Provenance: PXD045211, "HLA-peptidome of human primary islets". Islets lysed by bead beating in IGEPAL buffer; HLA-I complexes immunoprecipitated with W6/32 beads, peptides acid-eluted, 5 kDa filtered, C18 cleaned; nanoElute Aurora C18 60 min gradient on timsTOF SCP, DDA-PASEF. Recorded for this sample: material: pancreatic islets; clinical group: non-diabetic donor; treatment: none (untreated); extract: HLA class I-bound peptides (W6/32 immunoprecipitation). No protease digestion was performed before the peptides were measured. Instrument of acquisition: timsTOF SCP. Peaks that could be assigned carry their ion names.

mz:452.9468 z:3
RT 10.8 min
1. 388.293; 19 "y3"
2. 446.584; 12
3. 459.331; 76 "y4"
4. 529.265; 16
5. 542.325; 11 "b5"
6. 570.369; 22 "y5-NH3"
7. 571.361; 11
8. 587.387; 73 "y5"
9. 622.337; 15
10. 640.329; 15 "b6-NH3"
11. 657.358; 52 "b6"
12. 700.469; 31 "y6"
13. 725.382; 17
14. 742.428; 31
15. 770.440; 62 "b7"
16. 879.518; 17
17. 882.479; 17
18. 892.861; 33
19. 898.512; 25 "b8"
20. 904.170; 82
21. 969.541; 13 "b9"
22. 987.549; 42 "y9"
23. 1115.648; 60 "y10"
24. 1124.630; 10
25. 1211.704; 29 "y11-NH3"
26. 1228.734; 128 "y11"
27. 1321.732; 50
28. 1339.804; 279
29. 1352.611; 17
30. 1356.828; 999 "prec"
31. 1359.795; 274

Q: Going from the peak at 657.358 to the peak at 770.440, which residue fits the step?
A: gap=113.082; residue=leucine or isoleucine (L/I); residue mass=113.084

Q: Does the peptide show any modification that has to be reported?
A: Negative.

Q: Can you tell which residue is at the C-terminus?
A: K (lysine).

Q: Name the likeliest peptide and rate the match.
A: KLKGDDLQAIKK
P(correct): 99%

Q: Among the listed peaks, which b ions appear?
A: b5, b6, b7, b8 and b9.

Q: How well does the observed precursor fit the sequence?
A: The calculated m/z is 452.9452, so the error is +3.6 ppm.